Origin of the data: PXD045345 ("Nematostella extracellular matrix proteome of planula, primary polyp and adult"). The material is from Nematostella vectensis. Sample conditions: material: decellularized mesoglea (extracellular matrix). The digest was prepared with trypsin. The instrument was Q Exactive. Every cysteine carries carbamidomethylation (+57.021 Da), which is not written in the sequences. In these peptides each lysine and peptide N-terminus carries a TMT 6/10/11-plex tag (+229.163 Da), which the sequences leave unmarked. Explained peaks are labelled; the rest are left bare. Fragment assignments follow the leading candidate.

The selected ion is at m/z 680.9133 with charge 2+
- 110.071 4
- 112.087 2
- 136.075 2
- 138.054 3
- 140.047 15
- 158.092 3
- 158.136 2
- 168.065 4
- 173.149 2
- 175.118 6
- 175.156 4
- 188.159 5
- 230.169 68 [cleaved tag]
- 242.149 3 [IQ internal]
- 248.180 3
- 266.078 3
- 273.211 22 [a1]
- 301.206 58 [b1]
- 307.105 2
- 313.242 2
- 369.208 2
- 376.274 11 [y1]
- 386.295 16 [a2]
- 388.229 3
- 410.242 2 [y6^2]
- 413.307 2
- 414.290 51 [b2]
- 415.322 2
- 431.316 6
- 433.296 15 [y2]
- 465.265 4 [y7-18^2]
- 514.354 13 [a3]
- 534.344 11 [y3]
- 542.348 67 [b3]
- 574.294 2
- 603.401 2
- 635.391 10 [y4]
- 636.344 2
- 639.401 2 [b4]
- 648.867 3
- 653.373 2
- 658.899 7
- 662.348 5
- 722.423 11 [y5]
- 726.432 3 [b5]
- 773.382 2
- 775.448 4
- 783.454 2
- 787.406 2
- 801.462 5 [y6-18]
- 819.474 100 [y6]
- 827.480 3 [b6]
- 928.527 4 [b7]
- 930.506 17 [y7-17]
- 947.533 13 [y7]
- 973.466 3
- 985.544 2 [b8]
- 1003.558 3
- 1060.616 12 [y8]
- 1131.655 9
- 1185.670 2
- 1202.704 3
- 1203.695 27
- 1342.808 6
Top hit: AIQPSTTGK - secure
Modifications: only the fixed ones
Mass error: -0.5 ppm
Cleavages seen: 8 of 8
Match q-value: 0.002
Protein: FERM domain-containing protein (NEMVEDRAFT_v1g247943, A7SXF9)
Location: 19-27
Organism: Nematostella vectensis
Specificity: one end was not made by the enzyme
Order not fixed by the main ion series: none